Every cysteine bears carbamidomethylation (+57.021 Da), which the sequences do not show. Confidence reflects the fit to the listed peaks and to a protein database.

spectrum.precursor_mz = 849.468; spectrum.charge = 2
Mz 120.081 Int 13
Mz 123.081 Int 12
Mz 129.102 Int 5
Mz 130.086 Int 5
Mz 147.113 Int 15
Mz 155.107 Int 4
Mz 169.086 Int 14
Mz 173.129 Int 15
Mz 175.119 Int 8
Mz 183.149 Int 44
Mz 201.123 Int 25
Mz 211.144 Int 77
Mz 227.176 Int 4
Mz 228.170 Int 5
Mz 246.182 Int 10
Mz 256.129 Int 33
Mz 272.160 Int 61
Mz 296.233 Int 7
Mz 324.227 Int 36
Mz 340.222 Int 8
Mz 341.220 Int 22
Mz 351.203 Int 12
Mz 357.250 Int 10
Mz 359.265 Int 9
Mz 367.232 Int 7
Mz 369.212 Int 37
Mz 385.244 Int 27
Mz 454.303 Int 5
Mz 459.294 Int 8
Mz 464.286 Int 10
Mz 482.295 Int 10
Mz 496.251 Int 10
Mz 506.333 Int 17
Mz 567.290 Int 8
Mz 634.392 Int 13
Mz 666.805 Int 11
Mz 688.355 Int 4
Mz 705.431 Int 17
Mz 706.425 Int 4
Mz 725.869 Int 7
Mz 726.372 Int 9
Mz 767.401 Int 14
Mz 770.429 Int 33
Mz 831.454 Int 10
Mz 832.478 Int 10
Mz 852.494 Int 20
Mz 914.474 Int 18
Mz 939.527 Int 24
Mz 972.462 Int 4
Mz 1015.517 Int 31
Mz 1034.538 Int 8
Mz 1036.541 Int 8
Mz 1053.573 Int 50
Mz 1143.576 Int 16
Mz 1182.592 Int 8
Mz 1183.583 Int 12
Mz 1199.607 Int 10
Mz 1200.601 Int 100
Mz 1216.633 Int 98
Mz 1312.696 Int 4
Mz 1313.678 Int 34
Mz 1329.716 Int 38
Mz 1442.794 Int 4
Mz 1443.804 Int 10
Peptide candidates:
- SAPLIYNSFAQFLVK, probability 99%
Calculated monoisotopic mass: 1696.9188 Da
Share of listed intensity explained: 56%
Species: Homo sapiens
Observed mass: 1696.921 Da
Stretches of unproven order: S1-A2
Labelled peaks:
120.081: imm F
129.102: y1-H2O+
130.086: y1-NH3+
147.113: y1+
183.149: internal-PL-CO
211.144: internal-PL
227.176: internal-LI
228.170: y2-H2O+
246.182: y2+
256.129: b3+
324.227: internal-PLI
341.220: a4+
351.203: b4-H2O+
359.265: y3+
369.212: b4+
454.303: a5+
464.286: b5-H2O+
482.295: b5+
506.333: y4+
634.392: y5+
705.431: y6+
770.429: y13++
852.494: y7+
939.527: y8+
1036.541: y9-NH3+
1053.573: y9+
1199.607: y10-NH3+
1216.633: y10+
1312.696: y11-NH3+
1329.716: y11+
1442.794: y12+

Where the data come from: The analysed material came from Homo sapiens. The fragments were produced by HCD.